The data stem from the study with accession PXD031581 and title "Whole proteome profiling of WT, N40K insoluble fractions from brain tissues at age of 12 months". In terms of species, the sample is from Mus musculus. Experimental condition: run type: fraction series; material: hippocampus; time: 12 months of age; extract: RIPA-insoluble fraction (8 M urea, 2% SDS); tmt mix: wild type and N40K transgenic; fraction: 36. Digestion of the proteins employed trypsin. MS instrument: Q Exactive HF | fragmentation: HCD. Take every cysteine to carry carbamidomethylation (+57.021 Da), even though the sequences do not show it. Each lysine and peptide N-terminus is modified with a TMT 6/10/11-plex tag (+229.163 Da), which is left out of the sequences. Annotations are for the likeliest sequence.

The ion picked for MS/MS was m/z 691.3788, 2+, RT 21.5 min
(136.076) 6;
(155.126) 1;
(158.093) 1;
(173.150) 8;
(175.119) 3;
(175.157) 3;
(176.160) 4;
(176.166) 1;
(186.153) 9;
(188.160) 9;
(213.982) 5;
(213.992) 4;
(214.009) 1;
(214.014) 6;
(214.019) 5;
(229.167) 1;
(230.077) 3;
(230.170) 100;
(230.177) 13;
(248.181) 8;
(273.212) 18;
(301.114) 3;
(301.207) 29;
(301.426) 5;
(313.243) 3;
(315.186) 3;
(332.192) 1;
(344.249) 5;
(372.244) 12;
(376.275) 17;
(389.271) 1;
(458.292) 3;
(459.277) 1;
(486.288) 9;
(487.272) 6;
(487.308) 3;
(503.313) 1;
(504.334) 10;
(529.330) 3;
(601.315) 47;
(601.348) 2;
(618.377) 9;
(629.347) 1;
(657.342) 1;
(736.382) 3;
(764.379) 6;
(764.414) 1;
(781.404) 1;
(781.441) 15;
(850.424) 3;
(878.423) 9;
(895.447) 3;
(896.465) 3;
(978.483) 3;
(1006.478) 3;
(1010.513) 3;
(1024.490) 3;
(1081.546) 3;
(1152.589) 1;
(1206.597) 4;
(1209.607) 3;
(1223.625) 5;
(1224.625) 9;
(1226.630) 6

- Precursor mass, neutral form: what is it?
  From (m/z − 1.00728) × 2 we get 1380.743 Da.

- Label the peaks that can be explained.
  376.275 (y1+) | 504.334 (y2+) | 618.377 (y3+) | 781.441 (y4+) | 896.465 (y5+) | 1010.513 (y6+) | 1081.546 (y7+) | 301.207 (b1+) | 372.244 (b2+) | 486.288 (b3+) | 601.315 (b4+) | 764.379 (b5+) | 878.423 (b6+) | 1006.478 (b7+) | 487.308 (y2-NH3+) | 601.348 (y3-NH3+) | 764.414 (y4-NH3+) | 273.212 (a1+) | 344.249 (a2+) | 458.292 (a3+) | 736.382 (a5+) | 850.424 (a6+) | 978.483 (a7+) | 230.077 (ND internal) | 301.114 (AND internal) | 136.076 (immonium Y) | 230.170 (tag ion)

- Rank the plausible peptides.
  AANDYNQK - 99%

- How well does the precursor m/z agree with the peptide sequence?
  The computed m/z is 691.3774; the error is therefore +2.0 ppm.